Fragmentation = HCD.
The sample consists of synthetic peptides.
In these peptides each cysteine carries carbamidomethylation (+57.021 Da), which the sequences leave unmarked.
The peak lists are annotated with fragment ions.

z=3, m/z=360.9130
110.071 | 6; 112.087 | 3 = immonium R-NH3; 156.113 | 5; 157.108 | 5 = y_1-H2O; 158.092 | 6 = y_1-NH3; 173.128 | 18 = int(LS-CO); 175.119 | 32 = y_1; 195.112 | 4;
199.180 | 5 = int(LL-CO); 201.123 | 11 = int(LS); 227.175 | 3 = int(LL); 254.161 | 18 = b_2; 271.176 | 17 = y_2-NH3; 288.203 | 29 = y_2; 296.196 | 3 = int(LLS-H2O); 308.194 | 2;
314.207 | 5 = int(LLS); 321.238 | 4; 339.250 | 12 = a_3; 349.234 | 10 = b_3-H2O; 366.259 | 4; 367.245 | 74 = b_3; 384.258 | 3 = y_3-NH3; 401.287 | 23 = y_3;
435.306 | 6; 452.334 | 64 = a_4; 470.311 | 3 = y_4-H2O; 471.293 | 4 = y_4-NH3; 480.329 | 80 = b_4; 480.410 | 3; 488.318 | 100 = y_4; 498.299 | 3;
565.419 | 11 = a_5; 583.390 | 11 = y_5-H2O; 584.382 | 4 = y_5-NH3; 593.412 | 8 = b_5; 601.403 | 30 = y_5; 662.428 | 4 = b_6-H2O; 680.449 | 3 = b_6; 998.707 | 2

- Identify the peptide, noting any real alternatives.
  RPLLLSLLR 99%

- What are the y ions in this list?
  y1, y2, y3, y4 and y5.

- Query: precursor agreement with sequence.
  Against the calculated m/z of 360.9132, the error is -0.7 ppm.

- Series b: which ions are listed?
  b2, b3, b4, b5 and b6.